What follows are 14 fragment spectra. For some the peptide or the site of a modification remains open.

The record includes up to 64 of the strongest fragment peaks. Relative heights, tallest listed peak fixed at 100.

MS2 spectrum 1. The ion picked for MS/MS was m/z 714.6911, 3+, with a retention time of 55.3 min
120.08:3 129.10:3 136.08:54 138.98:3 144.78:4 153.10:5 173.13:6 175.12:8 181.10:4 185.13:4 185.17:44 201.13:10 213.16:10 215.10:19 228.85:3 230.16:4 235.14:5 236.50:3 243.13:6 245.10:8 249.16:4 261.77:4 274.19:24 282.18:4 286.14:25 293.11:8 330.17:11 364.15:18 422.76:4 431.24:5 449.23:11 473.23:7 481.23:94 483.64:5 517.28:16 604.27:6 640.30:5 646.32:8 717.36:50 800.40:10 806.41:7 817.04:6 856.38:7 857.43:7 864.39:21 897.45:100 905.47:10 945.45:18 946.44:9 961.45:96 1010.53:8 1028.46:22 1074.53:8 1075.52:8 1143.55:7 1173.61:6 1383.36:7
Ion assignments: y1 175.12; y2 274.19; y4 517.28; y5 646.32; y6 717.36; y7 864.39; y8 961.45; y8 2+ 481.23; y9 1074.53; b2 213.16; b8 905.47; y7-CH4SO 800.40; y8-CH4SO 897.45; y8-CH4SO 2+ 449.23; y9-CH4SO 1010.53; y10-CH4SO 1173.61; y14-H2O 2+ 856.38; b3-H2O 282.18; a2 185.17; int(IS-CO) 173.13; int(IS) 201.13; int(LE) 243.13; int(PM[Oxidation]) 245.10; int(EY) 293.11; int(SLE) 330.17; int(YEA) 364.15; Y immonium 136.08
Peptide call: VISLEYEAYLPM[Oxidation]AENEVR, probability 99%
Formula: C95H148N22O32S
Precursor neutral mass: 2141.051 Da
Order not fixed by the main ion series: V1-I2, S3-A8, N15-E16

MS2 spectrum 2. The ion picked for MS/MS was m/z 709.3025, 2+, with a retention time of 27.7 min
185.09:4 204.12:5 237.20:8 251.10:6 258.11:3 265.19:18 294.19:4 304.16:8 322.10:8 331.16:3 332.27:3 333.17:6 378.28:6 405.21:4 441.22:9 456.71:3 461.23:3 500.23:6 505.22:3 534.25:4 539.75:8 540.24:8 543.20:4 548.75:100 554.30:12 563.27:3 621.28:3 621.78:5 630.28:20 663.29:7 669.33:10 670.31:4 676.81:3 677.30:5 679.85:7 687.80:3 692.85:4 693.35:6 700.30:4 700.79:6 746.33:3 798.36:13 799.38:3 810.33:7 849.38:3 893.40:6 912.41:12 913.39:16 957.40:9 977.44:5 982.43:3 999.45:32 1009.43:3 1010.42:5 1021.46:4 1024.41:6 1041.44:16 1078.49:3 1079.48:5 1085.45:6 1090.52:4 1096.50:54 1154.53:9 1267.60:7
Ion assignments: y2 304.16; y3 441.22; y4 554.30; y5 669.33; y6 798.36; y7 912.41; y7 2+ 456.71; y8 999.45; y8 2+ 500.23; y9 1096.50; y9 2+ 548.75; y10 2+ 630.28; b2 322.10; y9-H2O 1078.49; y9-NH3 1079.48; y9-H2O 2+ 539.75; y9-NH3 2+ 540.24; y10-H2O 2+ 621.28; y10-NH3 2+ 621.78; parent-H2O 2+ 700.30; parent-NH3 2+ 700.79; int(PS) 185.09; int(PSNED) 543.20
Peptide call: [Carbamyl]-DYPSNEDLHER, probability 99%
Formula: C58H84N18O24
Precursor neutral mass: 1416.590 Da
Order not fixed by the main ion series: E10-R11

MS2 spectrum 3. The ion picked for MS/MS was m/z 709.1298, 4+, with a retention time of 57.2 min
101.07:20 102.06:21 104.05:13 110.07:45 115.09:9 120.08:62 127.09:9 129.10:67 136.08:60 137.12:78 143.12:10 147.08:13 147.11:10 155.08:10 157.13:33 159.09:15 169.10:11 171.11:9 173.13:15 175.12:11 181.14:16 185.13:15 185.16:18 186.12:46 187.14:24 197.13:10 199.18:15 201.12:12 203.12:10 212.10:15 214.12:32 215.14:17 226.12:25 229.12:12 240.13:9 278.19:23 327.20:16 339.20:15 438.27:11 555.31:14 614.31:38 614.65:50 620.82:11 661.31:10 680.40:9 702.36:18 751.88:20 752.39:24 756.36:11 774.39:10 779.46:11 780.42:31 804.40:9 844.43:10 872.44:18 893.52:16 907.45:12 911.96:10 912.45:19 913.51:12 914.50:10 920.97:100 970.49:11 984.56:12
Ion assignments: y1 147.11; y8 913.51; y18 2+ 872.44; y19 2+ 920.97; y19 3+ 614.31; y20 2+ 970.49; b2 214.12; b3 327.20; b5 555.31; b7 780.42; b8 893.52; y1-H2O 129.10; y19-H2O 2+ 911.96; y19-NH3 2+ 912.45; a2 186.12; int(PGG) 212.10; int(PQL) 339.20; int(PQLV) 438.27; Q immonium 101.07; E immonium 102.06; M immonium 104.05; H immonium 110.07; y19 3+ isotope 614.65
Peptide call: NVLLDPQLVPGGGASEMAVAHALTEKSK isolated at M+1, probability 90%
Formula: C123H206N34O40S
Precursor neutral mass: 2832.490 Da (M+1 peak)
Order not fixed by the main ion series: N1-V2, L4-D5, P6-Q7, G11-A20, H21-S27

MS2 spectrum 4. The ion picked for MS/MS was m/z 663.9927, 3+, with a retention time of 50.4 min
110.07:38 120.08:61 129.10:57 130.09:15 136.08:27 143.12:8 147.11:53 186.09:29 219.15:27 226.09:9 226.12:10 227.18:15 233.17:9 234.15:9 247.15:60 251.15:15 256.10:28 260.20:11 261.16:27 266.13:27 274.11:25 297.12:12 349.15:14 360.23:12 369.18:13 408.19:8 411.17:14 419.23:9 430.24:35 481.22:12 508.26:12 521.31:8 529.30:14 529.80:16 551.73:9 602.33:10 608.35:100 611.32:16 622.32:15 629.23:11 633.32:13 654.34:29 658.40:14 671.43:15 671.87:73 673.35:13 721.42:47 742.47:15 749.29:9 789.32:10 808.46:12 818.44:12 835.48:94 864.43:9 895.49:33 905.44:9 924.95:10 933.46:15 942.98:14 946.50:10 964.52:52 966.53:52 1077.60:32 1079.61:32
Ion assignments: y1 147.11; y2 260.20; y4 521.31; y4 2+ 261.16; y5 608.35; y6 721.42; y7 835.48; y8 964.52; y9 1077.60; y11 2+ 671.87; y1-H2O 129.10; y1-NH3 130.09; y7-NH3 818.44; y8-H2O 946.50; int(HQ) 266.13; int(SNF) 349.15; int(HQLE) 508.26; H immonium 110.07; F immonium 120.08
Peptide call: SMQN[Deamidated]WHQLENLSNFIK, probability 65% / SMQ[Deamidated]NWHQLENLSNFIK, probability 30%
These differ only in where the modification sits.
Precursor neutral mass: 1988.956 Da

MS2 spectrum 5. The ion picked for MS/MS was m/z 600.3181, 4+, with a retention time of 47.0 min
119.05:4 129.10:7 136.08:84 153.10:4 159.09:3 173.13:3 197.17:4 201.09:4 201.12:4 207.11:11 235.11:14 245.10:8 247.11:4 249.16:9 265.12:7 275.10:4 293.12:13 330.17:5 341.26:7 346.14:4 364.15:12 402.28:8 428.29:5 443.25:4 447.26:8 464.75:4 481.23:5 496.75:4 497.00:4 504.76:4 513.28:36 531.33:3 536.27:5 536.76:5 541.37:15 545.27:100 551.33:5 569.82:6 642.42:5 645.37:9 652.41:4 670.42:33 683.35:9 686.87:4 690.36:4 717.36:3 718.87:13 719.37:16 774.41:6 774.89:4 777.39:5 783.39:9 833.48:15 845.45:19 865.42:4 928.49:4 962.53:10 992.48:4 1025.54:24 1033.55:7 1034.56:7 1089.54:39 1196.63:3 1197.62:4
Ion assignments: y3 402.28; y4 531.33; y5 645.37; y6 774.41; y7 845.45; y8 992.48; y8 2+ 496.75; y9 1089.54; y9 2+ 545.27; y11 2+ 683.35; y12 2+ 718.87; y13 2+ 783.39; b3 341.26; b4 428.29; b5 541.37; b6 670.42; b7 833.48; b8 962.53; b9 1033.55; b10 1196.63; b13 2+ 777.39; y1-H2O 129.10; y8-CH4SO 928.49; y8-CH4SO 2+ 464.75; y9-CH4SO 1025.54; y9-CH4SO 2+ 513.28; y9-H2O 2+ 536.27; y9-NH3 2+ 536.76; y12-CH4SO 2+ 686.87; y13-NH3 2+ 774.89; b6-H2O 652.41; a6 642.42; int(IS-CO) 173.13; int(EA) 201.09; int(IS) 201.12; int(AY-CO) 207.11; int(AY) 235.11; int(PM[Oxidation]) 245.10; int(EY-CO) 265.12; int(EY-H2O) 275.10; int(EY) 293.12; int(SLE) 330.17; int(YEA-H2O) 346.14; int(YEA) 364.15; int(ISLE) 443.25; Y immonium 136.08; y12 2+ isotope 719.37; b9 isotope 1034.56
Peptide call: KVISLEYEAYLPM[Oxidation]AENEVRK, probability 99%
Formula: C107H172N26O34S
Precursor neutral mass: 2397.243 Da
Order not fixed by the main ion series: K1-I3, V18-K20

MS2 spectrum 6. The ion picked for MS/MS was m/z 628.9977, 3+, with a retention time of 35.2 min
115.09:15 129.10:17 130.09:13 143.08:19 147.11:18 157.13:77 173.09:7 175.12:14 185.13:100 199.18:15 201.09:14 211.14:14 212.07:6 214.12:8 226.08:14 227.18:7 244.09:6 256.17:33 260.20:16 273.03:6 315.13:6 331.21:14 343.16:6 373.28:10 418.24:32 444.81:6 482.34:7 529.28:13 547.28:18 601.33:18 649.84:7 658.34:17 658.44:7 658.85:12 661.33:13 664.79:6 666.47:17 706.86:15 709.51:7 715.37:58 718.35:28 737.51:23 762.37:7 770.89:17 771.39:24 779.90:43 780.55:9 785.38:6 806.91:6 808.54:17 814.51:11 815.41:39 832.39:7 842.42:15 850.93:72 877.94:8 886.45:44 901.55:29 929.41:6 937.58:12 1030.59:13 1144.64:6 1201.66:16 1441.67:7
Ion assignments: y1 147.11; y2 260.20; y3 373.28; y7 814.51; y8 901.55; y9 1030.59; y10 1144.64; y11 1201.66; y11 2+ 601.33; y13 2+ 715.37; y14 2+ 779.90; y15 2+ 815.41; y16 2+ 850.93; y17 2+ 886.45; b2 185.13; b3 256.17; y1-H2O 129.10; y1-NH3 130.09; y12-NH3 2+ 649.84; y13-NH3 2+ 706.86; y14-H2O 2+ 770.89; y14-NH3 2+ 771.39; y15-NH3 2+ 806.91; y16-NH3 2+ 842.42; y17-NH3 2+ 877.94; a2 157.13; int(AA-CO) 115.09; int(AA) 143.08; int(AE-CO) 173.09; int(LL-CO) 199.18; int(AE) 201.09; int(AAA) 214.12; int(EN-H2O) 226.08; int(LL) 227.18; int(EN) 244.09; int(AEN) 315.13; int(AAAE) 343.16
Peptide call: IAAAENNGNESGVRELLK, probability 99%
Formula: C78H133N25O29
Precursor neutral mass: 1883.971 Da
Order not fixed by the main ion series: G12-E15

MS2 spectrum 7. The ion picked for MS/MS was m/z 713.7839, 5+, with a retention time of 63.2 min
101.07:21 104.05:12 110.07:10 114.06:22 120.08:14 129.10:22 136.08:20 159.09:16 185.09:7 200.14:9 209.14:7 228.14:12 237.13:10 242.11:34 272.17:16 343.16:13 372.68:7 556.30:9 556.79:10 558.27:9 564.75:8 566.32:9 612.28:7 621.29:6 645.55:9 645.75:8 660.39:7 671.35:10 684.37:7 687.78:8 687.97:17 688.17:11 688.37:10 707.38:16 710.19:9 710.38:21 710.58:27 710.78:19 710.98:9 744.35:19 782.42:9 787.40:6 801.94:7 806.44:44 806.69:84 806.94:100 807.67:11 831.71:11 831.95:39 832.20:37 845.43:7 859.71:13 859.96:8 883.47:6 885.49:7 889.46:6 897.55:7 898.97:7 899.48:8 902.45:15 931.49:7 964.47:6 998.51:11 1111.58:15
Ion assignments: y4 558.27; y5 671.35; y7 885.49; y9 1111.58; y9 2+ 556.30; y16 2+ 931.49; b1 114.06; b2 242.11; b3 343.16; b9 998.51; parent-H2O 5+ 710.19; parent-NH3 5+ 710.38; Q immonium 101.07; H immonium 110.07; F immonium 120.08; Y immonium 136.08; y9 2+ isotope 556.79; parent-NH3 5+ isotope 710.58; parent-NH3 5+ 2nd isotope 710.78; parent-NH3 5+ 3rd isotope 710.98
Peptide call: [Acetyl]-AQTPAFDKPKVELHVHLDGSIKPETILYYGR, probability 90%
Formula: C164H254N42O47
Precursor neutral mass: 3563.883 Da
Order not fixed by the main ion series: P4-P9, K10-V15, H16-K22, P23-E24, T25-I26, Y28-R31

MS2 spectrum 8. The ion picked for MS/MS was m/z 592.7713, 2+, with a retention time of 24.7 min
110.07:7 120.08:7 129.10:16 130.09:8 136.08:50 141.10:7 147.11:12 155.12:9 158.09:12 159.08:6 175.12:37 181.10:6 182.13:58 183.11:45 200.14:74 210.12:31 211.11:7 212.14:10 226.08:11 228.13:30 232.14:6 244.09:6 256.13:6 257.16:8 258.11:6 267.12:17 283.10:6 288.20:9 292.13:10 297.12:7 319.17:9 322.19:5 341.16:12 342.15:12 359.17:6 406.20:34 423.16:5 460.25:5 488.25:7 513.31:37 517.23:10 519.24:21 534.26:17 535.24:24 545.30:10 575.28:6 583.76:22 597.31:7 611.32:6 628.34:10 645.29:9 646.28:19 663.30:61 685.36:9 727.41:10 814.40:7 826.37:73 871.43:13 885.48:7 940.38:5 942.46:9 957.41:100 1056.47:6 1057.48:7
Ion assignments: y1 175.12; y2 232.14; y3 319.17; y4 406.20; y5 535.24; y6 663.30; y7 826.37; y8 957.41; y9 1056.47; b2 228.13; b3 359.17; y1-NH3 158.09; y5-H2O 517.23; y6-H2O 645.29; y6-NH3 646.28; y8-NH3 940.38; b2-H2O 210.12; b2-NH3 211.11; b3-H2O 341.16; b3-NH3 342.15; a2 200.14; parent-H2O 2+ 583.76; int(QQ[Deamidated]) 258.11; int(YQ) 292.13; Y immonium 136.08; y9 isotope 1057.48
Peptide call: QVMYQQ[Deamidated]SSGR, probability 60% / QVMYQ[Deamidated]QSSGR, probability 35%
These differ only in where the modification sits.
Precursor neutral mass: 1183.528 Da

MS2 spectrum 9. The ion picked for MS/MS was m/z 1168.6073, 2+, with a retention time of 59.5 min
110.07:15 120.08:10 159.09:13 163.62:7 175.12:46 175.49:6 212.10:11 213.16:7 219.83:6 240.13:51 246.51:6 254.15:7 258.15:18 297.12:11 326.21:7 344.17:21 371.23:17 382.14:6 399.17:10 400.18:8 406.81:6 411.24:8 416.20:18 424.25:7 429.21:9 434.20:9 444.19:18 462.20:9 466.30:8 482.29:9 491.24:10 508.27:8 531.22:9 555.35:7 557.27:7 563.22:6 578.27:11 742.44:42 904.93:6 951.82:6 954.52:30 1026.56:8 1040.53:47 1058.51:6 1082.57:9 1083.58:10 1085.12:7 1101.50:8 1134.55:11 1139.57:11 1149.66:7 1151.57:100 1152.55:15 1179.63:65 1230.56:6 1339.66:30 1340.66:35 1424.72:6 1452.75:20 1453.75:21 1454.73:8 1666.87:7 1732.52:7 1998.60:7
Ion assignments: y1 175.12; y3 411.24; y4 482.29; y6 742.44; y8 954.52; y10 1082.57; y11 1179.63; y12 1339.66; y13 1452.75; y15 1666.87; b3 258.15; b4 371.23; b6 555.35; b3-H2O 240.13; b5-H2O 466.30; b11-H2O 1139.57; int(VL) 213.16; H immonium 110.07; F immonium 120.08; y10 isotope 1083.58; y12 isotope 1340.66; y13 isotope 1453.75
Peptide call: GTVLLADN[Deamidated]VIC[Carbamidomethyl]PGAPDFLAHVR, probability 85% / GTVLLADNVIC[Carbamidomethyl]PGAPDFLAHVR isolated at M+1, probability 10%
Either deamidation, or the instrument picked a heavier isotope.
Formula: C104H166N28O31S
Precursor neutral mass: 2335.200 Da
Order not fixed by the main ion series: G1-V3, L5-A6, N8-V9, G13-A14, P15-D16, F17-L18, H20-V21

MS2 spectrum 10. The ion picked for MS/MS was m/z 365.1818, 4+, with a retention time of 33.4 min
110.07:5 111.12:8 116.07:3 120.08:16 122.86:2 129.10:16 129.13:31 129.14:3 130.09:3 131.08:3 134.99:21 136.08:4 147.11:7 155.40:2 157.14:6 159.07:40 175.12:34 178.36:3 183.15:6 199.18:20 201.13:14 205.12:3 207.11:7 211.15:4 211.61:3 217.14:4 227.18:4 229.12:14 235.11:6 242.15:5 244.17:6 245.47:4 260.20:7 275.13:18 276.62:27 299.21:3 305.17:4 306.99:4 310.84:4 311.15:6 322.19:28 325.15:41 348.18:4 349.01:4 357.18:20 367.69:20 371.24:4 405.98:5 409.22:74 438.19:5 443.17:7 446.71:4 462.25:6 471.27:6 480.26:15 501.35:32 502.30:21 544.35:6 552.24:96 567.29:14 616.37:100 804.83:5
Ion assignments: y1 175.12; y2 322.19; y3 409.22; y3 2+ 205.12; y4 480.26; y5 567.29; b2 275.13; b3 438.19; b4 552.24; b4 2+ 276.62; b5 2+ 325.15; y2-NH3 305.17; y4-H2O 462.25; int(PL-CO) 183.15; int(SF-CO) 207.11; int(PL) 211.15; int(SF) 235.11; H immonium 110.07; F immonium 120.08; Y immonium 136.08
Peptide call: HHYNPLESASFR, probability 99%
Formula: C65H92N20O19
Precursor neutral mass: 1456.698 Da
Order not fixed by the main ion series: L6-E7

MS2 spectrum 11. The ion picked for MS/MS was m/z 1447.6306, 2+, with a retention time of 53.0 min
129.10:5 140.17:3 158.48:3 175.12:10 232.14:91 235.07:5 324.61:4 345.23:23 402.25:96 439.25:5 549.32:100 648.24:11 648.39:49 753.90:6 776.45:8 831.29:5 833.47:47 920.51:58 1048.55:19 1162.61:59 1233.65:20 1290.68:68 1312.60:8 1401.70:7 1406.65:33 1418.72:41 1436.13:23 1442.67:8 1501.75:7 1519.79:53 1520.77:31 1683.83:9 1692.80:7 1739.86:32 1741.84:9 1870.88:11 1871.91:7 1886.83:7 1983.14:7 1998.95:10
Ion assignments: y1 175.12; y2 232.14; y3 345.23; y4 402.25; y5 549.32; y6 648.39; y7 776.45; y8 833.47; y9 920.51; y10 1048.55; y11 1162.61; y12 1233.65; y13 1290.68; y14 1418.72; y15 1519.79; y17 1739.86; y18 1870.88; y19 1998.95; y14-NH3 1401.70; y15-H2O 1501.75
Peptide call: C[Carbamidomethyl]DN[Deamidated]SSMSLQMGYTQGANQSGQVFGLGR, probability 45% / C[Carbamidomethyl]DNSSMSLQMGYTQGANQSGQVFGLGR isolated at M+1, probability 25% / C[Carbamidomethyl]DNSSMSLQ[Deamidated]MGYTQGANQSGQVFGLGR, probability 20%
Precursor neutral mass: 2893.247 Da

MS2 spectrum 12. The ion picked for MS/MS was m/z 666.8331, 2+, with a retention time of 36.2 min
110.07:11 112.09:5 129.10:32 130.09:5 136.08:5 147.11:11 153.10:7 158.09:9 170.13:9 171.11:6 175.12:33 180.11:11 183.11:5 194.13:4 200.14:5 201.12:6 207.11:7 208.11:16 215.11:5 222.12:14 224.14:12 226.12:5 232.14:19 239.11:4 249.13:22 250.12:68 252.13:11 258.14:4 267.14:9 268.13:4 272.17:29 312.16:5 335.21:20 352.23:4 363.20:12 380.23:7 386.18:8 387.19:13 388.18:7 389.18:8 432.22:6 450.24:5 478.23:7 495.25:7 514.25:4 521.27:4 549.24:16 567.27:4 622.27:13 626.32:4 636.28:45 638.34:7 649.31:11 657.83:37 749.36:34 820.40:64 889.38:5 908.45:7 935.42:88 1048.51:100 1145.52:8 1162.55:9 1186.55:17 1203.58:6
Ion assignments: y1 175.12; y2 232.14; y5 549.24; y6 636.28; y7 749.36; y8 820.40; y9 935.42; y10 1048.51; y11 1162.55; b1 171.11; y1-NH3 158.09; y2-NH3 215.11; y11-NH3 1145.52; b2-H2O 267.14; b2-NH3 268.13; b3-H2O 380.23; b4-H2O 495.25; b9-NH3 2+ 478.23; parent-H2O 2+ 657.83; int(LS-H2O) 183.11; int(LS) 201.12; int(LSG) 258.14; int(DALS) 387.19; int(LSGM) 389.18; R-NH3 immonium 112.09
Peptide call: [Acetyl]-KNIDALSGMEGR, probability 99%
Formula: C54H93N17O20S
Precursor neutral mass: 1331.652 Da
Order not fixed by the main ion series: G8-E10

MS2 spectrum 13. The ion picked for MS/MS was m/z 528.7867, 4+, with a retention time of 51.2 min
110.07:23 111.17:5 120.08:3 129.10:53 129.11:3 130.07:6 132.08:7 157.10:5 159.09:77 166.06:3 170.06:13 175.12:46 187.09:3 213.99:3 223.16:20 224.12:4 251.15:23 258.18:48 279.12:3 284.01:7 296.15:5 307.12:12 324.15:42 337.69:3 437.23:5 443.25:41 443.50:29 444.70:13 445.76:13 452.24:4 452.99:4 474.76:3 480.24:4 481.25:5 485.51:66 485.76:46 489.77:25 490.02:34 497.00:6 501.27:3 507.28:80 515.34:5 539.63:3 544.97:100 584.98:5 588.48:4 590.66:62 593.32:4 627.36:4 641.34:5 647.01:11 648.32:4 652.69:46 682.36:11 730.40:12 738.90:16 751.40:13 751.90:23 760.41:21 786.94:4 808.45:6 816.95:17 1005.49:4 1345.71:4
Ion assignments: y1 175.12; y4 515.34; y4 2+ 258.18; y7 2+ 445.76; y12 2+ 760.41; y12 3+ 507.28; y13 2+ 816.95; y13 3+ 544.97; y14 3+ 590.66; y14 4+ 443.25; y15 3+ 652.69; y15 4+ 489.77; b2 157.10; b4 480.24; b5 593.32; y5-NH3 627.36; y12-NH3 2+ 751.90; a2 129.10; a4 452.24; int(HL-CO) 223.16; int(HL) 251.15; int(WH-CO) 296.15; int(WH) 324.15; int(WHL) 437.23; H immonium 110.07; F immonium 120.08; W immonium 159.09; y14 4+ isotope 443.50; y15 4+ isotope 490.02
Peptide call: GVWHLGWTREFVEALRR, probability 90%
Formula: C98H146N30O23
Precursor neutral mass: 2111.118 Da
Order not fixed by the main ion series: G1-V2, G6-E10, F11-E13, A14-R16

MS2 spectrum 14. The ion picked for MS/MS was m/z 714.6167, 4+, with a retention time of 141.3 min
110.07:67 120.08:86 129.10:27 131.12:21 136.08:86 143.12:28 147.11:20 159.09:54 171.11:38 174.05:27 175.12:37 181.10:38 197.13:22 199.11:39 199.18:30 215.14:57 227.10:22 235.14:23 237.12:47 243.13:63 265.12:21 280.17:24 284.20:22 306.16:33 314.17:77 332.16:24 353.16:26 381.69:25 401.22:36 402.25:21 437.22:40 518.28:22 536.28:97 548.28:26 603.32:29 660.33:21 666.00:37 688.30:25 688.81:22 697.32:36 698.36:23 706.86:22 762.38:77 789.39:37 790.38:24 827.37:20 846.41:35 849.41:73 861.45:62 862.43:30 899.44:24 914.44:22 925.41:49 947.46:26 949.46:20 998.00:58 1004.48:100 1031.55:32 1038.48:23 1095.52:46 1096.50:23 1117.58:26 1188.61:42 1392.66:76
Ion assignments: y1 175.12; y4 402.25; y6 660.33; y12 1392.66; y15 2+ 849.41; y17 2+ 949.46; y18 2+ 998.00; b4 437.22; b5 536.28; b7 762.38; b7 2+ 381.69; b8 861.45; b5-H2O 518.28; int(PAH) 306.16; H immonium 110.07; Y immonium 136.08
Peptide call: AN[Deamidated]HLVPEVPTVPAHPLTYEEEEVAGR, probability 90%
Formula: C127H195N33O42
Precursor neutral mass: 2854.438 Da
Order not fixed by the main ion series: A1-L4, P6-E7, T10-V11, P12-H14, P15-E20, V23-G25

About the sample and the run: This one is from Homo sapiens. Enzymatic digestion was performed using trypsin. Fragmented using HCD.